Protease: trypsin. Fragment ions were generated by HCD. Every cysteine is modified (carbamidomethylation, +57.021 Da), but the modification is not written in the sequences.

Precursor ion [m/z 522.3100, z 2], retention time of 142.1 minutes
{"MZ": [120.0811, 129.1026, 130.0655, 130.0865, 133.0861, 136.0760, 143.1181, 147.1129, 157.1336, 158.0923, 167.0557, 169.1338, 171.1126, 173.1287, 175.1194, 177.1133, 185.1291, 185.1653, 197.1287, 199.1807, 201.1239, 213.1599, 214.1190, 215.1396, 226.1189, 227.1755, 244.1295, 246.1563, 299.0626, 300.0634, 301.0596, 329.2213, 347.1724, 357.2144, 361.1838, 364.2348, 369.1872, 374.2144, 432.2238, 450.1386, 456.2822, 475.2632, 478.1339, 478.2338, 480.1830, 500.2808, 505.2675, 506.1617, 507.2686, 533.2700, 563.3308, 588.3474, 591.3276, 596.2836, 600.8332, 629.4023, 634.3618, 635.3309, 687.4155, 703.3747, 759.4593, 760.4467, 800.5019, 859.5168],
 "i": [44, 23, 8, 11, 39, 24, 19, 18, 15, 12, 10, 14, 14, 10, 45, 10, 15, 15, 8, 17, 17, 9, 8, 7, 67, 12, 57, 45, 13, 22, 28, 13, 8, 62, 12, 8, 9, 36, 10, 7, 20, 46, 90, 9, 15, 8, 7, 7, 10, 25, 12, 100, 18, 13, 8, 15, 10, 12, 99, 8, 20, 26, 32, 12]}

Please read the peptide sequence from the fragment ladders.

Taking the precursor at m/z 522.3100 with its charge of 2+, we get a neutral mass of 1042.605 Da.

y series | from C-terminus | start H2O + H+ (19.018):
y1 175.1194: +156.1016 = R
y2 246.1563: +71.0369 = A
y? 374.2144: +128.0581 = a gap (could be Q, or A + G, in either order)
y? 475.2632: +101.0488 = T
y? 588.3474: +113.0842 = L/I
y? 687.4155: +99.0681 = V
y? 800.5019: +113.0864 = L/I
Between the last y ion and the whole peptide (MH+): 243.11 = a gap (could be D + K, or G + W, in either order)

The b ladder begins at 1.007 (a proton) and is read from the N-terminus:
b2 244.1295: +243.1222 = a gap (could be D + K, or R + S, in either order)
b3 357.2144: +113.0849 = L/I
b4 456.2822: +99.0678 = V

The steps fix [gap 243.1222]LVLT[gap 128.0581]AR, where a mass stands for residues that they leave open. Leu and Ile weigh the same, so both are written L.

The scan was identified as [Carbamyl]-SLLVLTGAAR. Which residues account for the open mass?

243.1222 Da is [Carbamyl]-SL, whose residues add up to 243.122.
128.0581 Da is GA, whose residues add up to 128.059.
The peptide's calculated mass is 1042.613 Da.

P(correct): 90%
Fragment annotation:
158.0923 → y1-NH3
175.1194 → y1
185.1653 → internal LV-CO
197.1287 → internal LT-H2O
199.1807 → internal LL-CO
213.1599 → internal LV
215.1396 → internal LT
226.1189 → b2-H2O
227.1755 → internal LL
244.1295 → b2
246.1563 → y2
329.2213 → a3
357.2144 → b3
374.2144 → y4
456.2822 → b4
475.2632 → y5
588.3474 → y6
687.4155 → y7
800.5019 → y8